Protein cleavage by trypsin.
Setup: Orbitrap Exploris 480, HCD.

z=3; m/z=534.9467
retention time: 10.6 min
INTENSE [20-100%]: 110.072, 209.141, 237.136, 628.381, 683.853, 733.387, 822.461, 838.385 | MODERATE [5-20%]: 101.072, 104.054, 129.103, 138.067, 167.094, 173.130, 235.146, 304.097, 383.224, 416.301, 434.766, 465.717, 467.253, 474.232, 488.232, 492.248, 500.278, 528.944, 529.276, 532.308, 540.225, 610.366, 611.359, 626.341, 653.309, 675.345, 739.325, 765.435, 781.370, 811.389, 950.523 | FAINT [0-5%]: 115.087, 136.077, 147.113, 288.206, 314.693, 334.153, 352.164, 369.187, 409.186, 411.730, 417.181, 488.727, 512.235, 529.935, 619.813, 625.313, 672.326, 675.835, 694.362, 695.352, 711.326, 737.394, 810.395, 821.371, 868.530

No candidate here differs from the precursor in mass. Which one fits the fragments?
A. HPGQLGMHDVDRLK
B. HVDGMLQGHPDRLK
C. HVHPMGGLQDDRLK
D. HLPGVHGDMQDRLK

Answer: B, HVDGMLQGHPDRLK.

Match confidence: very strong, 99%
Labelled peaks:
147.113  y1
416.301  y3
628.381  y5
314.693  y5++
765.435  y6
383.224  y6++
822.461  y7
411.730  y7++
950.523  y8
532.308  y9++
626.341  y11++
683.853  y12++
733.387  y13++
237.136  b2
352.164  b3
409.186  b4
540.225  b5
653.309  b6
781.370  b7
838.385  b8
488.232  b9++
672.326  b12++
129.103  y1-H2O
610.366  y5-H2O
611.359  y5-NH3
467.253  y8-NH3++
675.345  y12-NH3++
334.153  b3-H2O
821.371  b8-NH3
209.141  a2
512.235  a5
625.313  a6
810.395  a8
528.944  parent-H2O+++
529.276  parent-NH3+++
304.097  int(DGM)
417.181  int(DGML)
101.072  imm(Q)
104.054  imm(M)
110.072  imm(H)